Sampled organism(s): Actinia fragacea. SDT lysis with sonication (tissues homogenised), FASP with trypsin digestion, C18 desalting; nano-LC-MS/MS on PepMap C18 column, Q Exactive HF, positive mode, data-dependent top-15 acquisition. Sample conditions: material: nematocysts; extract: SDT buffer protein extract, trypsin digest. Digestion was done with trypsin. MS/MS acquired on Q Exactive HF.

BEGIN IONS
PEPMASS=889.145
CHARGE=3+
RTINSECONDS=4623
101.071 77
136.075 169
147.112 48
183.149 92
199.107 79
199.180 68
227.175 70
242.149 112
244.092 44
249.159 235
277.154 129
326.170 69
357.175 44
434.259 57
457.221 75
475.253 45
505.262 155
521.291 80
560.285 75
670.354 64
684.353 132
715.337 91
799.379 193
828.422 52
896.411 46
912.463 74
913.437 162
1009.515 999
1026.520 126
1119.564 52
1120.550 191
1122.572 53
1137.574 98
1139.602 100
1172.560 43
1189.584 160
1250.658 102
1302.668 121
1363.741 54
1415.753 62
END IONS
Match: YLPTPFNLNEILLQPIDYSSTVK - high
PTMs: none
Formula: C125H193N27O37
Calculated mass: 2664.4051 Da
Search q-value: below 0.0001
Protein match: Uncharacterized protein LOC116293405 (LOC116293405, A0A6P8HNS4)
Neutral mass: 2664.413 Da
Residues the ladder does not order: Y1-L2, P3-T4, P5-E10, S20-V22
Peak annotations:
101.071 → imm. Q
136.075 → imm. Y
147.112 → y1
199.107 → int PT
199.180 → int IL-CO
227.175 → int IL
242.149 → int LQ
244.092 → int NE
249.159 → a2
277.154 → b2
326.170 → int PID
357.175 → int LNE
434.259 → y4
475.253 → b4
505.262 → y9²⁺
521.291 → y5
560.285 → y10-H2O²⁺
670.354 → int PTPFNL
684.353 → y6
715.337 → int PFNLNE
799.379 → y7
912.463 → y8
1009.515 → y9
1119.564 → y10-H2O
1120.550 → y10-NH3
1137.574 → y10
1172.560 → b10-NH3
1189.584 → b10
1250.658 → y11
1302.668 → b11
1363.741 → y12
1415.753 → b12